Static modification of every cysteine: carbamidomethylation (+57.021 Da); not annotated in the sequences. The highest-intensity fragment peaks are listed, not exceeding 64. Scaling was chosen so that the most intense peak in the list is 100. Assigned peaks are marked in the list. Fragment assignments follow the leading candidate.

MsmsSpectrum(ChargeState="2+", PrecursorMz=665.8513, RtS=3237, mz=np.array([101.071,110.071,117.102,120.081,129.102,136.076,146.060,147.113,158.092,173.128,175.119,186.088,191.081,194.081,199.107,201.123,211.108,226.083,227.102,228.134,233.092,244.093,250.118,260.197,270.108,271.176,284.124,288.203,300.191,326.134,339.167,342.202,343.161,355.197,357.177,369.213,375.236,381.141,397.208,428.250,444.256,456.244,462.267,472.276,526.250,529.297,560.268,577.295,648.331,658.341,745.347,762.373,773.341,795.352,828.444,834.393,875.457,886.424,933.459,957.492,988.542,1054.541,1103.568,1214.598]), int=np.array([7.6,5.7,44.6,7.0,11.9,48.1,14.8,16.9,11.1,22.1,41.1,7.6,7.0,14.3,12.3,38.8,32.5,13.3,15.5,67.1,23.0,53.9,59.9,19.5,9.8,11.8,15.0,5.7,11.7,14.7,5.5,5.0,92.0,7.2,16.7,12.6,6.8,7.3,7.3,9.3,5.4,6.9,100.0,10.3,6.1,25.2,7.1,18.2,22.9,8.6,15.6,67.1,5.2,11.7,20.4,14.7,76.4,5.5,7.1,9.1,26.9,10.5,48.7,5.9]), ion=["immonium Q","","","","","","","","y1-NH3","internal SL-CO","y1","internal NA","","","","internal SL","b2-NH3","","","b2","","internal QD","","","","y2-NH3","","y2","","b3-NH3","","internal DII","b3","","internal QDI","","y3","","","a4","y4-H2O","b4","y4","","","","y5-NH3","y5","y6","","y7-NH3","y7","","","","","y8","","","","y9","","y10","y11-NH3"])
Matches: {"VQDIINADSSLR": "confident"}
Modified residues: none | Chemical formula: C55H95N17O21 | Monoisotopic mass: 1329.6888 Da | Source protein: Myosin light chain 1 (MLC1, P53141) | Location: 43-54 | Precursor neutral mass: 1329.688 Da | Peptide ends: one end was not made by the enzyme | Order taken from the database: V1-Q2

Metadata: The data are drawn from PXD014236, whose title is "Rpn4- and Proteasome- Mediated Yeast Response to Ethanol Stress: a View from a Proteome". Origin (species): Saccharomyces cerevisiae. Baker's yeast strains (wild type, RPN4 deletion, and reduced-proteasome PRE1 promoter mutant) were exposed briefly to ethanol. The proteomes were compared to see how the ubiquitin-proteasome system and Rpn4 shape the ethanol stress response. Cells lysed by sonication in ProteaseMAX, reduced, alkylated, trypsin digested, desalted on Oasis HLB. Nano LC C18 (120 min gradient) on Q Exactive HF, DDA top 15. The sample: medium: YPD. Protease for the digest: trypsin. Recorded on Q Exactive HF.